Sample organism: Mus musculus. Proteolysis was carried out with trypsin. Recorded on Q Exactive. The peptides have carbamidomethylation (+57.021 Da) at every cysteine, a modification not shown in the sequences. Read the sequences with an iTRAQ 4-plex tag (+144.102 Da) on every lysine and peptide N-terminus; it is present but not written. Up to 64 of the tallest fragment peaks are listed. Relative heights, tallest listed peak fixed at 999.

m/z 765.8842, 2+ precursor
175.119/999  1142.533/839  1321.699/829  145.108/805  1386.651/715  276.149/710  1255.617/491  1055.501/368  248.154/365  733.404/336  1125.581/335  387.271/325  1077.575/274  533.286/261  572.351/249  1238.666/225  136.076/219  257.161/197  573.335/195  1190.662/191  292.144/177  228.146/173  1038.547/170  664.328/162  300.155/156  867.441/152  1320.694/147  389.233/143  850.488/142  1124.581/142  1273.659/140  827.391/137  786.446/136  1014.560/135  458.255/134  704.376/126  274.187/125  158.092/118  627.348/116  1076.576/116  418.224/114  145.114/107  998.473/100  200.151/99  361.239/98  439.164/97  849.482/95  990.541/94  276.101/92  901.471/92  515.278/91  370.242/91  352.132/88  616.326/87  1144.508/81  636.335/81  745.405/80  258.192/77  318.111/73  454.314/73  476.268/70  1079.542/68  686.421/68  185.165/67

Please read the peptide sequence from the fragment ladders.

Taking the precursor at m/z 765.8842 with its charge of 2+, we get a neutral mass of 1529.754 Da.

y ions in order from the C-terminus, measured from water plus a proton (19.018):
y1 175.119: +156.101 = R
y2 274.187: +99.068 = V
y3 387.271: +113.084 = L/I
y ion 573.335: +186.064 = a gap that fits W, or A + D, or E + G (order open)
y ion 704.376: +131.041 = M
y ion 867.441: +163.065 = Y
y ion 998.473: +131.032 = M
y ion 1055.501: +57.028 = G
y ion 1142.533: +87.032 = S
y ion 1255.617: +113.084 = L/I
Mass difference, last y ion to MH+: 275.14 = M with the terminal +144.10

The b series is read from the N-terminus and starts from a proton (1.007):
b1 276.149: +275.142 = M with the terminal +144.10
b2 389.233: +113.084 = L/I
b3 476.268: +87.035 = S
b4 533.286: +57.018 = G
b5 664.328: +131.042 = M
b6 827.391: +163.063 = Y

Sequence with mass gaps: MLSGMYM<gap 186.064>LVR. Leu and Ile weigh the same, so both are written L.

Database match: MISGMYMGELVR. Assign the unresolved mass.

GE accounts for the 186.064 gap (calc. 186.064).
The whole peptide comes to 1529.753 Da, against 1529.754 measured.

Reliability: 99%
Interpreted peaks: 136.076 [imm. Y], 145.108 [tag ion], 158.092 [y1-NH3], 175.119 [y1], 248.154 [a1], 257.161 [y2-NH3], 274.187 [y2], 276.101 [internal SGM], 276.149 [b1], 300.155 [internal GEL], 318.111 [internal MGE], 352.132 [internal GMY], 361.239 [a2], 370.242 [y3-NH3], 387.271 [y3], 389.233 [b2], 439.164 [internal SGMY], 458.255 [b3-H2O], 476.268 [b3], 515.278 [b4-H2O], 533.286 [b4], 573.335 [y5], 636.335 [a5], 664.328 [b5], 704.376 [y6], 827.391 [b6], 867.441 [y7], 998.473 [y8], 1055.501 [y9], 1142.533 [y10], 1255.617 [y11]